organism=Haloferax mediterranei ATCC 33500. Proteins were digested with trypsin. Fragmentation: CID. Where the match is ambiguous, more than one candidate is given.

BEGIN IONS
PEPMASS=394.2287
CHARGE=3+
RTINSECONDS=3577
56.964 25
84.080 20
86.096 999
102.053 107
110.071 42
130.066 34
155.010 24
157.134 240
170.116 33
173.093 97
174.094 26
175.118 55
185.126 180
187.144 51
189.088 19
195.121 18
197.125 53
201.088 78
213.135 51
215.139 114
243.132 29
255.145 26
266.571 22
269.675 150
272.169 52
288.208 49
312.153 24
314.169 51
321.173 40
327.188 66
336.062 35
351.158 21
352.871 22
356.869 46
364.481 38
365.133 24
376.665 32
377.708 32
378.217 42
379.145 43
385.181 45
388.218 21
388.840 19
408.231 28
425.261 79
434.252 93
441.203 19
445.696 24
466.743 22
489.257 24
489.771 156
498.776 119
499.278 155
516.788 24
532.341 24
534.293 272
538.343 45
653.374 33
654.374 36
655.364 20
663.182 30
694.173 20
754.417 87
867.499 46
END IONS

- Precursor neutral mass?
  Neutral mass: 1179.664 Da; formula: (m/z − 1.00728) × 3.

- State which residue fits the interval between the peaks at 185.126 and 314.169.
  Difference 129.043, in line with glutamate (E) (residue mass 129.043).

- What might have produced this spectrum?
  LAELTDLHIR
Chance of being right: 0.99

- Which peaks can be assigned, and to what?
  Imm-L/I at 86.096, Imm-E at 102.053, Imm-H at 110.071, a2 at 157.134, y1 at 175.118, b2 at 185.126, internal-LT-CO at 187.144, internal-LT-H2O at 197.125, internal-AE at 201.088, y3^2+ at 213.135, internal-LT at 215.139, internal-EL at 243.132, y4^2+ at 269.675, b3 at 314.169, y5^2+ at 327.188, y6^2+ at 377.708, p-H2O^3+ at 388.218, y3-NH3 at 408.231, y3 at 425.261, y7^2+ at 434.252, y8-H2O^2+ at 489.771, y8^2+ at 498.776, y9^2+ at 534.293, y4 at 538.343, y5 at 653.374, y6 at 754.417, y7 at 867.499

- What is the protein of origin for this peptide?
  4-alpha-glucanotransferase (malQ, M0J7K4), residues 495 to 504.

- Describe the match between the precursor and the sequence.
  Expected m/z 394.2277; deviation +2.6 ppm.

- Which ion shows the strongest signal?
  The ion at m/z 86.096 is Imm-L/I, corresponding to the immonium ion of leucine or isoleucine.

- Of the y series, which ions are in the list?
  y1, y3, y4, y5, y6, y7, y8 and y9.